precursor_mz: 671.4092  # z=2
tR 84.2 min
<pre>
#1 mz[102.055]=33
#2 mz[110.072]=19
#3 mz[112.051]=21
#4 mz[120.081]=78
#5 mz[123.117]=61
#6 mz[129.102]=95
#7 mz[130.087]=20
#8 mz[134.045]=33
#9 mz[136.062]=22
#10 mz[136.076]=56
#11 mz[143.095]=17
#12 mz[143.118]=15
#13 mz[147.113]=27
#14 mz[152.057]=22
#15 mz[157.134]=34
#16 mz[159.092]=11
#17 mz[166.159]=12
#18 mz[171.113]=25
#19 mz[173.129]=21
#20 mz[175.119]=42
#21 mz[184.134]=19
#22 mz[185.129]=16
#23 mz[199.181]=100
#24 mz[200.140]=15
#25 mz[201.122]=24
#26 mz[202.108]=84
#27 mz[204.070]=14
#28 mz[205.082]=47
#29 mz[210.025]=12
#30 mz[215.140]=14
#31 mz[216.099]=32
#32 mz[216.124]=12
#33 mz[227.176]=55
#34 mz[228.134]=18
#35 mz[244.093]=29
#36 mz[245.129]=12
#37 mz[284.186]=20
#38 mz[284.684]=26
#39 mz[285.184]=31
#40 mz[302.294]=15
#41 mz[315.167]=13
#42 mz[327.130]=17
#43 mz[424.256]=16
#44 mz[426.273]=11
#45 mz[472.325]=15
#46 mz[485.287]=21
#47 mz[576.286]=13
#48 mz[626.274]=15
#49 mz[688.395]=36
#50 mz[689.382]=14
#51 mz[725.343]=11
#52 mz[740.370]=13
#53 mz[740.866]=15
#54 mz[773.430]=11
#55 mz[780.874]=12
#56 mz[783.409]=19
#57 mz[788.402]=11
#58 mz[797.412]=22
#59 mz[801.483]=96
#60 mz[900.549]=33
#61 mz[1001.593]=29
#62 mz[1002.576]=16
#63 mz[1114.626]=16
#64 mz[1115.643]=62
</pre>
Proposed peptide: ILNTVLTDLIAR
Confidence in the match: very high, 99%
Modifications: none; Chemical formula: C60H108N16O18; Theoretical neutral mass: 1340.8028 Da; Precursor mass error: +0.8 ppm; Share of listed intensity explained: 28%; Bond coverage: 7 of 11; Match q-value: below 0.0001; Protein's organism: Ectocarpus siliculosus; Neutral mass: 1340.804 Da; Order not fixed by the main ion series: T7-D8, L9-A11
Peak labels: y1 (175.119), a2 (199.181), b2 (227.176), internal NTV (315.167), b4-H2O (424.256), y4 (472.325), y6 (688.395), y7 (801.483), y8 (900.549), y9 (1001.593), y10 (1115.643)

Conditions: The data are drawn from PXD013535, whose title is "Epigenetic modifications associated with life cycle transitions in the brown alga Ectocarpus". Sample from Ectocarpus siliculosus. Recorded for this sample: strain: Ec32; material: histones from isolated nuclei; extract: acid-extracted histones, SDS-PAGE gel band, protease digest. The protease here was trypsin. Spectra from Q Exactive HF-X, fragmentation method HCD.